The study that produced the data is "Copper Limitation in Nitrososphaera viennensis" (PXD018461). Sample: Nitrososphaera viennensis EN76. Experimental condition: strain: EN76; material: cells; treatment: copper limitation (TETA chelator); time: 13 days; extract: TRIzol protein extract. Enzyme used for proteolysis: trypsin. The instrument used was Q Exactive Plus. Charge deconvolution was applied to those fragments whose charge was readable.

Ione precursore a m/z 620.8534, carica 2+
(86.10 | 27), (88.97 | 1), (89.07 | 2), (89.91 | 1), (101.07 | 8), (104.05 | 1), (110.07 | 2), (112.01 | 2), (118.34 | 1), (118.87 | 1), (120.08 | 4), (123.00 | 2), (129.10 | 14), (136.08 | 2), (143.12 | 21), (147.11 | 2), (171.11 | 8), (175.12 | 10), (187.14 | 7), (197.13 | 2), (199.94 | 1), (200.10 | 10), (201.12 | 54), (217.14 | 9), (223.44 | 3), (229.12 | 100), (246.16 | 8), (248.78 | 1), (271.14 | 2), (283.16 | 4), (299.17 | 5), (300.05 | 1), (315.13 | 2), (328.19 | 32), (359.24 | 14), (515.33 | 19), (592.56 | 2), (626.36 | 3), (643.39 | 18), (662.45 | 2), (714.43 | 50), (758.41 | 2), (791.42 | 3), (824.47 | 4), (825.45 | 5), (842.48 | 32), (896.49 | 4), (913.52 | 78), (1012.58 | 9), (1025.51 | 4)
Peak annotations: 175.12: y1; 246.16: y2; 359.24: y3; 515.33: y5; 643.39: y6; 714.43: y7; 842.48: y8; 913.52: y9; 1012.58: y10; 229.12: b2; 328.19: b3; 626.36: y6-NH3; 825.45: y8-NH3; 896.49: y9-NH3; 201.12: a2; 143.12: internal VA-CO; 171.11: internal VA; 200.10: internal AQ; 271.14: internal AQA; 299.17: internal VAQ; 86.10: imm. L/I; 101.07: imm. Q
Sequence: DLVAQAQGVLAR 99%
Mods: none
Elemental formula: C53H93N17O17
Monoisotopic mass: 1239.6935 Da
Precursor mass error: -1.0 ppm
Intensity explained: 86%
Organism: Nitrososphaera viennensis
Observed mass: 1239.692 Da